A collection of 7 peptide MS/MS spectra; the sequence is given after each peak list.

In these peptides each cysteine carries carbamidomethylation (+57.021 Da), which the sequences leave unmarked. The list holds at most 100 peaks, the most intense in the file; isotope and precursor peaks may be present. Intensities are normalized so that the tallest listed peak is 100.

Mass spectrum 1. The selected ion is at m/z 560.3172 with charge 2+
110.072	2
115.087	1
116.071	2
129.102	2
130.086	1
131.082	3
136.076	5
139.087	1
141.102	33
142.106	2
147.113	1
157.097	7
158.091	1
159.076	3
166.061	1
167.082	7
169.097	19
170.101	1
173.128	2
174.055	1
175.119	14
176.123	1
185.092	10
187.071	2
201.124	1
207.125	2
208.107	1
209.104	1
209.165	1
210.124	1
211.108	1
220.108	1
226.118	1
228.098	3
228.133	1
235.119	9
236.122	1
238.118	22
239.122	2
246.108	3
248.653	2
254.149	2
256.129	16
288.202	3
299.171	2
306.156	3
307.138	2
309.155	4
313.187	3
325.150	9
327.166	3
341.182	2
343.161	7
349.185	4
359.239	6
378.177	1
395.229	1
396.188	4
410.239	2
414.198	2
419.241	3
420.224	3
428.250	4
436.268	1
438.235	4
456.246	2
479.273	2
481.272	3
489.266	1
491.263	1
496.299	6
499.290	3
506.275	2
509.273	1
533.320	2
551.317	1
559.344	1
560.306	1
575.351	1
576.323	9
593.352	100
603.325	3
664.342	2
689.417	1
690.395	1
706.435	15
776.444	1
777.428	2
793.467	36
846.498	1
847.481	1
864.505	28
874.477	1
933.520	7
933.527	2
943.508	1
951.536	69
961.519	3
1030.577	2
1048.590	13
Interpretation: APSASLPHALR
ID confidence: 0.99
Elemental formula: C49H82N16O14
Protein match: Elongation factor 1-beta' (LOC118271654, A0A2H1WH12)
Matched peaks:
* 110.072 = immonium H
* 131.082 = internal-SA-CO
* 141.102 = a2
* 142.106 = a2 iso1
* 157.097 = internal-PS-CO
* 158.091 = y1-NH3
* 159.076 = internal-SA
* 167.082 = internal-PS-H2O
* 169.097 = b2
* 170.101 = b2 iso1
* 173.128 = internal-SL-CO
* 175.119 = y1
* 176.123 = y1 iso1
* 185.092 = internal-PS
* 201.124 = internal-SL
* 207.125 = internal-PH-CO
* 209.104 = internal-HA
* 228.098 = internal-SAS-H2O
* 228.133 = a3
* 235.119 = internal-PH
* 236.122 = internal-PH iso1
* 238.118 = b3-H2O
* 239.122 = b3-H2O iso1
* 246.108 = internal-SAS
* 256.129 = b3
* 288.202 = y2
* 299.171 = a4
* 306.156 = internal-PHA
* 309.155 = b4-H2O
* 327.166 = b4
* 343.161 = internal-PSAS
* 359.239 = y3
* 396.188 = b5-H2O
* 414.198 = b5
* 419.241 = internal-LPHA
* 456.246 = internal-PSASL
* 479.273 = y4-NH3
* 496.299 = y4
* 509.273 = b6-H2O
* 551.317 = parent-H2O^2
* 576.323 = y5-NH3
* 593.352 = y5
* 706.435 = y6
* 776.444 = y7-NH3
* 793.467 = y7
* 846.498 = y8-H2O
* 847.481 = y8-NH3
* 864.505 = y8
* 933.527 = y9-H2O
* 951.536 = y9
* 1030.577 = y10-H2O
* 1048.590 = y10

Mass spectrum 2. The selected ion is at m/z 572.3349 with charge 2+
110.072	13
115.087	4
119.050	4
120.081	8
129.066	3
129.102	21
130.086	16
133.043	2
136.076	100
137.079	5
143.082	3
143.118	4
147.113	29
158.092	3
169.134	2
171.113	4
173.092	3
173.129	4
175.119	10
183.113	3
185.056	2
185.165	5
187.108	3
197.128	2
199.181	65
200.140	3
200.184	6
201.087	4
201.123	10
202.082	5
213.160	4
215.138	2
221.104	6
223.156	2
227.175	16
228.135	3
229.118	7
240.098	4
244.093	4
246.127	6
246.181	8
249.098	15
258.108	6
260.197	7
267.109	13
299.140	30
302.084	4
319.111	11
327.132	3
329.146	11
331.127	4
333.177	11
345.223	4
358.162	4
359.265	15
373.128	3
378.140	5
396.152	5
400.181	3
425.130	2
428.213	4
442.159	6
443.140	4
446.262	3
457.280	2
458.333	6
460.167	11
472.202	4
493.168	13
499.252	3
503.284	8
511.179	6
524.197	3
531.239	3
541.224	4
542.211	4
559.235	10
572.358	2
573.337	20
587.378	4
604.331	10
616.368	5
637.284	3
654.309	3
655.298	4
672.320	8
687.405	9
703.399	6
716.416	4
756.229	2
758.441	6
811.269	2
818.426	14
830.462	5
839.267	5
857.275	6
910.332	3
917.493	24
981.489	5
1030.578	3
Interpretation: LLSNEEVLVK
ID confidence: 0.99
Elemental formula: C51H90N12O17
Matched peaks:
* 129.102 = y1-H2O
* 130.086 = y1-NH3
* 147.113 = y1
* 199.181 = a2
* 200.184 = a2 iso1
* 227.175 = b2
* 246.181 = y2
* 331.127 = internal-SNE
* 358.162 = internal-EEV
* 359.265 = y3
* 458.333 = y4
* 460.167 = internal-SNEE
* 472.202 = internal-NEEV
* 587.378 = y5
* 716.416 = y6
* 830.462 = y7
* 917.493 = y8
* 1030.578 = y9

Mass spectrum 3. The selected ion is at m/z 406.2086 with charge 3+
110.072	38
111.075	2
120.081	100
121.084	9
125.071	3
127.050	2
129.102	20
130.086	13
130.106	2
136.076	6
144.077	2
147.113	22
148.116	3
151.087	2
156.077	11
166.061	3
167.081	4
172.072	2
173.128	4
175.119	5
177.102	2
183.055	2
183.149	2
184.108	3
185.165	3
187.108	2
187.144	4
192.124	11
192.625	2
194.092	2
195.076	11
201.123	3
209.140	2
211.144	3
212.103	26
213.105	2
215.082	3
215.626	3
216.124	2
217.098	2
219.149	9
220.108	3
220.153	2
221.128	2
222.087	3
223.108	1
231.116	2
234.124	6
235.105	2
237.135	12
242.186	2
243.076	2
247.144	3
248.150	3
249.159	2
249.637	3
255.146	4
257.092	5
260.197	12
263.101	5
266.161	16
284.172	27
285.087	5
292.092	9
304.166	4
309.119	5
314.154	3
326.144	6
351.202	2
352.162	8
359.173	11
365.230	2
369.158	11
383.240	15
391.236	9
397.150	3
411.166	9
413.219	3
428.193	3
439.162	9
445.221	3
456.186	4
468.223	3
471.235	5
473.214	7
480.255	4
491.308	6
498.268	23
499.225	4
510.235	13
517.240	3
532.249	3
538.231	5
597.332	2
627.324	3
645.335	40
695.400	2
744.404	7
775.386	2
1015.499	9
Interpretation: NPNFVFDVHK
ID confidence: 0.99
Elemental formula: C57H81N15O15
Matched peaks:
* 110.072 = immonium H
* 111.075 = immonium H iso1
* 120.081 = immonium F
* 121.084 = immonium F iso1
* 129.102 = y1-H2O
* 130.086 = y1-NH3
* 130.106 = y1-H2O iso1
* 147.113 = y1
* 148.116 = y1 iso1
* 184.108 = a2
* 192.124 = y3^2
* 192.625 = y3^2 iso1
* 194.092 = b2-H2O
* 195.076 = b2-NH3
* 209.140 = internal-VH-CO
* 212.103 = b2
* 213.105 = b2 iso1
* 219.149 = internal-FV-CO
* 220.153 = internal-FV-CO iso1
* 237.135 = internal-VH
* 247.144 = internal-FV
* 249.637 = y4^2
* 263.101 = internal-FD
* 266.161 = y2-H2O
* 284.172 = y2
* 309.119 = b3-NH3
* 326.144 = b3
* 352.162 = internal-DVH
* 359.173 = internal-PNF
* 365.230 = y3-H2O
* 383.240 = y3
* 445.221 = a4
* 456.186 = b4-NH3
* 473.214 = b4
* 480.255 = y4-H2O
* 498.268 = y4
* 627.324 = y5-H2O
* 645.335 = y5
* 744.404 = y6

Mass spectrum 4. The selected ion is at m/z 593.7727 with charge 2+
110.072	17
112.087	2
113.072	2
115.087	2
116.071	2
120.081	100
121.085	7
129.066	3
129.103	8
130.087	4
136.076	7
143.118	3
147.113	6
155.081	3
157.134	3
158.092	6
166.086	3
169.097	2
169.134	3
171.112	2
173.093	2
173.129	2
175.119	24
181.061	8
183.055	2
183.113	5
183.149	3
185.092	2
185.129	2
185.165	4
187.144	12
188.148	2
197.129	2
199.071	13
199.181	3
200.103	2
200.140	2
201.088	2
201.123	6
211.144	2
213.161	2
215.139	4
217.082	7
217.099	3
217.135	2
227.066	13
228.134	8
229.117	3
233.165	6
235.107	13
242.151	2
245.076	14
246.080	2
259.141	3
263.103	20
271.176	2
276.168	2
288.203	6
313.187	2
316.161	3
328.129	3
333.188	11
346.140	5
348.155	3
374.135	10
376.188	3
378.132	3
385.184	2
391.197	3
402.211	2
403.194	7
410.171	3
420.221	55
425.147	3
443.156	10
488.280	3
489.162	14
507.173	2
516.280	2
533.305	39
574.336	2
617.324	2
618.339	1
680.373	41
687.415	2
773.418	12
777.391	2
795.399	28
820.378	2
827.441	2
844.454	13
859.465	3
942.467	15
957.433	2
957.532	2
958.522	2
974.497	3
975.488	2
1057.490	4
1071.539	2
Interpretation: EDFDFISGTR
ID confidence: 0.99
Elemental formula: C52H75N13O19
Matched peaks:
* 112.087 = immonium R-NH3
* 120.081 = immonium F
* 121.085 = immonium F iso1
* 158.092 = y1-NH3
* 173.129 = internal-IS-CO
* 175.119 = y1
* 183.113 = internal-IS-H2O
* 201.123 = internal-IS
* 217.082 = a2
* 227.066 = b2-H2O
* 235.107 = internal-DF-CO
* 245.076 = b2
* 246.080 = b2 iso1
* 259.141 = y2-NH3
* 263.103 = internal-DF
* 276.168 = y2
* 316.161 = y3-NH3
* 333.188 = y3
* 374.135 = b3-H2O
* 376.188 = internal-DFI
* 378.132 = internal-DFD
* 402.211 = y4-H2O
* 403.194 = y4-NH3
* 410.171 = internal-FDF
* 420.221 = y4
* 489.162 = b4-H2O
* 507.173 = b4
* 516.280 = y5-NH3
* 533.305 = y5
* 680.373 = y6
* 777.391 = y7-H2O
* 795.399 = y7
* 942.467 = y8
* 1057.490 = y9

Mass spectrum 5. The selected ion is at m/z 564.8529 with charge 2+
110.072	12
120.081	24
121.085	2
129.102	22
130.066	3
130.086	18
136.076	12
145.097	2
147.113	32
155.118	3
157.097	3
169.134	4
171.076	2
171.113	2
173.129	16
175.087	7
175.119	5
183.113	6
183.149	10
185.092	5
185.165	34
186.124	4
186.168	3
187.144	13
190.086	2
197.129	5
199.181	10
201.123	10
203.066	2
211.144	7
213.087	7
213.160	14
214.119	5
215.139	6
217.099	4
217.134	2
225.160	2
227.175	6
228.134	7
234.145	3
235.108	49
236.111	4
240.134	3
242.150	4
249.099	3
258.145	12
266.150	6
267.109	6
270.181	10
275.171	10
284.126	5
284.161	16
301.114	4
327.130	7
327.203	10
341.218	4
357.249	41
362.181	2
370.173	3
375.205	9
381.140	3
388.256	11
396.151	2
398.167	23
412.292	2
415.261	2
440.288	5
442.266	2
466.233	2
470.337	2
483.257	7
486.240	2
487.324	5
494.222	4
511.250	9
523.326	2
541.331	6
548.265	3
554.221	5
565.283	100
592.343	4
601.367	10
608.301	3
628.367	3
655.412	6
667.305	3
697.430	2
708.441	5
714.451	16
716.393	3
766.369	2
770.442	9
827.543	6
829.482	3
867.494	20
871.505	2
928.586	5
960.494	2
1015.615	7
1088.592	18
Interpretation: ISTLLNVIQK
ID confidence: 0.99
Elemental formula: C51H93N13O15
Matched peaks:
* 129.102 = y1-H2O
* 130.086 = y1-NH3
* 147.113 = y1
* 173.129 = a2
* 183.113 = b2-H2O
* 201.123 = b2
* 258.145 = y2-NH3
* 275.171 = y2
* 284.161 = b3-H2O
* 327.203 = internal-LNV
* 341.218 = internal-LLN
* 388.256 = y3
* 440.288 = internal-LLNV
* 442.266 = internal-TLLN
* 487.324 = y4
* 601.367 = y5
* 697.430 = y6-NH3
* 714.451 = y6
* 827.543 = y7
* 928.586 = y8
* 1015.615 = y9

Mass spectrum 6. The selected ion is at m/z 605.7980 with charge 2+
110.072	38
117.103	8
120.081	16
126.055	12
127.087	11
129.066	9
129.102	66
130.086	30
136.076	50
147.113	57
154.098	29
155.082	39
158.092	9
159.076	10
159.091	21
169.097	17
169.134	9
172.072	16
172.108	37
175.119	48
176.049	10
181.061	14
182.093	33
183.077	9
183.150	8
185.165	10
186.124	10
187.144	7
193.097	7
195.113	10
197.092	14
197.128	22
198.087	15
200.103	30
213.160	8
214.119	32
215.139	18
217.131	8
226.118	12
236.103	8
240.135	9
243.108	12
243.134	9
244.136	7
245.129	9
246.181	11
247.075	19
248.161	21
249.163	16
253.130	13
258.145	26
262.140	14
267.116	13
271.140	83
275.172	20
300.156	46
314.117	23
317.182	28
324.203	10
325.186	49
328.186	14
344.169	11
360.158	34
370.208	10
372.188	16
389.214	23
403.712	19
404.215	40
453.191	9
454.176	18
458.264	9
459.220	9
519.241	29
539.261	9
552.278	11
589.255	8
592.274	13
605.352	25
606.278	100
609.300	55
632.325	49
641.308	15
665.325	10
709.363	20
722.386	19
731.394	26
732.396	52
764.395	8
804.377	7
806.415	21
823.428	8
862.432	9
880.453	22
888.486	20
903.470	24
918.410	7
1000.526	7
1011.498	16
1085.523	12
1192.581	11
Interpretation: QAMGTIGYNQK
ID confidence: 0.99
Elemental formula: C51H83N15O17S
Matched peaks:
* 129.102 = y1-H2O
* 130.086 = y1-NH3
* 136.076 = immonium Y
* 147.113 = y1
* 172.108 = a2
* 182.093 = b2-H2O
* 183.077 = b2-NH3
* 200.103 = b2
* 258.145 = y2-NH3
* 275.172 = y2
* 314.117 = b3-NH3
* 372.188 = y3-NH3
* 389.214 = y3
* 552.278 = y4
* 592.274 = y5-NH3
* 609.300 = y5
* 641.308 = b7-H2O
* 722.386 = y6
* 804.377 = b8-H2O
* 823.428 = y7
* 880.453 = y8
* 918.410 = b9-H2O
* 1011.498 = y9

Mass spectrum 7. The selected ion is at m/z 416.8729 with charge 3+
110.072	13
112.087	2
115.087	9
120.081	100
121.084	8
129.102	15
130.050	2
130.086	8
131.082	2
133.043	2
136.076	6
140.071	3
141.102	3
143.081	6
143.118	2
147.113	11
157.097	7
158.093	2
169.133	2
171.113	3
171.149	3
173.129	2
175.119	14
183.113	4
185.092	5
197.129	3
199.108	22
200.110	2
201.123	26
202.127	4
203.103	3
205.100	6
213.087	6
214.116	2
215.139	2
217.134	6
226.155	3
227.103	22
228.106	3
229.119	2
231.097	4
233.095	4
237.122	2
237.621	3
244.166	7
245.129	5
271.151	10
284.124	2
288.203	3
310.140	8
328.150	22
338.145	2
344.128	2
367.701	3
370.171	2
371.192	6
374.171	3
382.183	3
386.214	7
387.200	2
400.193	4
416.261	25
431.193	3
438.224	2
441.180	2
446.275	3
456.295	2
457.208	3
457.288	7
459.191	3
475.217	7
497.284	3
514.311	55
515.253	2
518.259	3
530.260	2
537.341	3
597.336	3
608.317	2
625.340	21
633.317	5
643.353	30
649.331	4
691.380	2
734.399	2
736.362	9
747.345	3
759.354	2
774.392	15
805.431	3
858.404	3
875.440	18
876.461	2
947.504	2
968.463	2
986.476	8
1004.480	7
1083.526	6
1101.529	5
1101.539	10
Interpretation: FPETMEGGRPK
ID confidence: 0.99
Elemental formula: C54H85N15O17S
Matched peaks:
* 112.087 = immonium R-NH3
* 120.081 = immonium F
* 121.084 = immonium F iso1
* 129.102 = y1-H2O
* 130.086 = y1-NH3
* 147.113 = y1
* 199.108 = internal-PE-CO
* 200.110 = internal-PE-CO iso1
* 203.103 = internal-ET-CO
* 205.100 = internal-TM-CO
* 213.087 = internal-ET-H2O
* 217.134 = a2
* 226.155 = y2-H2O
* 227.103 = internal-PE
* 228.106 = internal-PE iso1
* 231.097 = internal-ET
* 233.095 = internal-TM
* 244.166 = y2
* 245.129 = b2
* 271.151 = internal-GGR
* 310.140 = internal-PET-H2O
* 328.150 = internal-PET
* 374.171 = b3
* 400.193 = internal-EGGR
* 438.224 = y8^2
* 457.208 = b4-H2O
* 457.288 = y4
* 459.191 = internal-PETM
* 475.217 = b4
* 497.284 = y5-NH3
* 514.311 = y5
* 625.340 = y6-H2O
* 643.353 = y6
* 774.392 = y7
* 875.440 = y8
* 986.476 = y9-H2O
* 1004.480 = y9
* 1083.526 = y10-H2O
* 1101.539 = y10

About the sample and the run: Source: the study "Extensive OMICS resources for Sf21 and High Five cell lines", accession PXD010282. Species in the dataset: Spodoptera frugiperda and Trichoplusia ni. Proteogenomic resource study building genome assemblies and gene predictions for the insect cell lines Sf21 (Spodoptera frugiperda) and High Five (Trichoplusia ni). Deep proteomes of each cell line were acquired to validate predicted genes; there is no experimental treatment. Cleavage enzyme: trypsin. Where isotope peaks gave a fragment's charge, it was converted to its singly charged m/z.